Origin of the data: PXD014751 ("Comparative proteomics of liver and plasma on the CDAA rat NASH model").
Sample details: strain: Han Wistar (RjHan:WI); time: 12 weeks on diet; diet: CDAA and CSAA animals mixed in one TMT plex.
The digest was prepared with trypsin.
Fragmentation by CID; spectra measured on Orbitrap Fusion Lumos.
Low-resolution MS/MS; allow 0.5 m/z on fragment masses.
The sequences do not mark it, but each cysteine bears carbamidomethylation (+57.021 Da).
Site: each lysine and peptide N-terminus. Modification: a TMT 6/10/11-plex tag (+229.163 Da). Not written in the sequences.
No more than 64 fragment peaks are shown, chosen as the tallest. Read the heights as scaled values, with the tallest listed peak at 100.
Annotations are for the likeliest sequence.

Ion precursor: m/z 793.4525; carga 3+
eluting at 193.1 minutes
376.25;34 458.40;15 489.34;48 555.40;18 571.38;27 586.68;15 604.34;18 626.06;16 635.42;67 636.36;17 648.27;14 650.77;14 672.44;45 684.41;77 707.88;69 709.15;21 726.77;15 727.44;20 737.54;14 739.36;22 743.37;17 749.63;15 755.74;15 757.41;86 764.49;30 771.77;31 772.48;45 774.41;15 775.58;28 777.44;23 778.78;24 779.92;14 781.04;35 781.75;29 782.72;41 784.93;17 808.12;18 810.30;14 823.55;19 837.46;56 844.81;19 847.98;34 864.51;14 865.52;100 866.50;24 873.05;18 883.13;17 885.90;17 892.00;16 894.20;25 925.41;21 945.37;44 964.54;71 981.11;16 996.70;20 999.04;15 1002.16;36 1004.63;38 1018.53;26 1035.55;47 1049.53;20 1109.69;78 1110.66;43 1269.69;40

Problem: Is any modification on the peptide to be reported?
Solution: No modification to report.

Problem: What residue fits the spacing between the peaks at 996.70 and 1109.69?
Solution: The distance between the peaks is 112.99, which fits the residue mass of leucine or isoleucine (L/I), 113.08.

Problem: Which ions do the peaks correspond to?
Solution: 376.25 = y1, 489.34 = y2, 764.49 = y4, 865.52 = y5, 964.54 = y6, 1035.55 = y7, 586.68 = y8++, 1269.69 = y9, 635.42 = y9++, 847.98 = y13++, 458.40 = b2, 571.38 = b3, 684.41 = b4, 996.70 = b7, 1109.69 = b8, 555.40 = b8++, 672.44 = b10++, 707.88 = b11++, 757.41 = b12++, 808.12 = b13++, 945.37 = b15++, 1002.16 = b16++, 864.51 = b6-H2O, 604.34 = y3 or b9++, 1018.53 = y16++ or y7-NH3, 866.50 = y5 13C, 1110.66 = b8 13C

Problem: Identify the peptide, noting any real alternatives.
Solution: IDLIPTNLPHAVTCDIK [high, 99%]

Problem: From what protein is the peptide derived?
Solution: Cytochrome P450 2C6 (Cyp2c6, P05178), residues 359 to 375; number of other genes with the same peptide: 6.

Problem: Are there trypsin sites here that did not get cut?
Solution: Count: 0.

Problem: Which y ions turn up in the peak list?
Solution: y1, y2, y4, y5, y6, y7, y8, y9 and y13.

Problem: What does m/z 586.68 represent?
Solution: The peak at m/z 586.68 is y8++: the last 8 residues (HAVTCDIK), charge 2+.